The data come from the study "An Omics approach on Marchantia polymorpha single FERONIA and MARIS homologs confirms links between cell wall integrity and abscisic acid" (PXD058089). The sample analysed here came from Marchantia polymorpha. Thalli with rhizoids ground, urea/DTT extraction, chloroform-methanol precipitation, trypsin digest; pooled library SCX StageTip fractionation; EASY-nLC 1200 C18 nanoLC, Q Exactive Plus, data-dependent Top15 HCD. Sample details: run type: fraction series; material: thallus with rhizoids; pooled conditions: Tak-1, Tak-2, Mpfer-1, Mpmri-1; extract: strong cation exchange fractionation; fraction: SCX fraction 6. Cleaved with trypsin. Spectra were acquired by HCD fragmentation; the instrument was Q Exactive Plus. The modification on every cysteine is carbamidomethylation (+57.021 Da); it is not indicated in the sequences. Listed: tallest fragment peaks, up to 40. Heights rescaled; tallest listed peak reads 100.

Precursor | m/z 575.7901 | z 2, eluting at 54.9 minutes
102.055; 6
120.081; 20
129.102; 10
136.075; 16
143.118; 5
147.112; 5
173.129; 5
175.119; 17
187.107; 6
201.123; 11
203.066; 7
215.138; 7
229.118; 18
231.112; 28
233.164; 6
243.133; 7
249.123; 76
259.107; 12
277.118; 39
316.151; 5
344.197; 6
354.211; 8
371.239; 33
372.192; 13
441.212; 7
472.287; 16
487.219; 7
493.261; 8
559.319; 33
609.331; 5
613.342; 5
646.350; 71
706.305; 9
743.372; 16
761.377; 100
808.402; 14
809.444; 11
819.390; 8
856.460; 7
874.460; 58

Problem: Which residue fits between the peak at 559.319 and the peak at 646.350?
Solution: The step is 87.031; serine (S) has residue mass 87.032 and matches it.

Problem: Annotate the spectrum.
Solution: 175.119 is y1 +R, 371.239 is y3 +PV, 472.287 is y4 +T, 559.319 is y5 +S, 646.350 is y6 +S, 761.377 is y7 +D, 874.460 is y8 +L, 277.118 is b2 +EF, 354.211 is y3-NH3, 743.372 is y7-H2O, 259.107 is b2-H2O, 372.192 is b3-H2O, 487.219 is b4-H2O, 102.055 is a1, 249.123 is a2, 201.123 is internal-LD-CO, 203.066 is internal-DS, 229.118 is internal-LD, 316.151 is internal-LDS, 120.081 is Imm-F

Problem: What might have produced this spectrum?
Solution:
  EFLDSSTPVR - 99%